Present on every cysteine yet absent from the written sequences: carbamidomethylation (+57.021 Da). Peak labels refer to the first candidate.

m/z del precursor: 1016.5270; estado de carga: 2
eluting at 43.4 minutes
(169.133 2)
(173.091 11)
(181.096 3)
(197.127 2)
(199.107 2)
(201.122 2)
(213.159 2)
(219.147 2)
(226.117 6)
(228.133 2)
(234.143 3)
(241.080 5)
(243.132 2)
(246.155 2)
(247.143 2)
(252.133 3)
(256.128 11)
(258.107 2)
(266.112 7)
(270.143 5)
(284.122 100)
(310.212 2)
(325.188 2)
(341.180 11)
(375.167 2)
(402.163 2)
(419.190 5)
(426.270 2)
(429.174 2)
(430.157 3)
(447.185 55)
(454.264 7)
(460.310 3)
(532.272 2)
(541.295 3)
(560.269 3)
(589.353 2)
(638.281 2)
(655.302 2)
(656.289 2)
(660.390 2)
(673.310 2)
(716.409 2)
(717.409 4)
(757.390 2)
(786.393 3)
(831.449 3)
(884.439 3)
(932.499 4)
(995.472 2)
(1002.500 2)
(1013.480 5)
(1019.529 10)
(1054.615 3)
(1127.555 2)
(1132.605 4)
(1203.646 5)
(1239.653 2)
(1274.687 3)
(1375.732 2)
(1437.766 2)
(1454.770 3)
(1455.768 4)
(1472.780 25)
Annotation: 234.143 (y2); 460.310 (y4); 589.353 (y5); 660.390 (y6); 717.409 (y7); 831.449 (y8); 932.499 (y9); 1019.529 (y10); 1132.605 (y11); 1203.646 (y12); 1274.687 (y13); 1375.732 (y14); 1472.780 (y15); 284.122 (b2); 447.185 (b3); 560.269 (b4); 1002.500 (y10-NH3); 1454.770 (y15-H2O); 1455.768 (y15-NH3); 266.112 (b2-H2O); 429.174 (b3-H2O); 430.157 (b3-NH3); 256.128 (a2); 419.190 (a3); 532.272 (a4); 173.091 (internal TA); 181.096 (internal PT-H2O); 199.107 (internal PT); 201.122 (internal IS); 243.132 (internal EL); 252.133 (internal PTA-H2O); 258.107 (internal GAE); 270.143 (internal PTA); 341.180 (internal PTAA); 454.264 (internal PTAAI); 541.295 (internal PTAAIS)
Best hit: (+26)-EQYIPTAAISTNGAELLSK, probability 90%
Theoretical neutral mass: 2031.0524 Da; Explained intensity: 83%; Backbone bonds with an ion: 15 of 18; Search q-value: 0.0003; Source protein: Carboxypeptidase Q (Fjoh_3518, A5FE42); Protein's organism: Flavobacterium johnsoniae; Precursor neutral mass: 2031.039 Da

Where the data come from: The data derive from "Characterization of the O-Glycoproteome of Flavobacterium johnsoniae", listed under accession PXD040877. Species sampled: Flavobacterium johnsoniae UW101. Experimental condition: strain: UW101; material: soluble fraction; extract: SDS-PAGE gel bands, trypsin digest. Proteolysis: trypsin. Run on Orbitrap Fusion Lumos.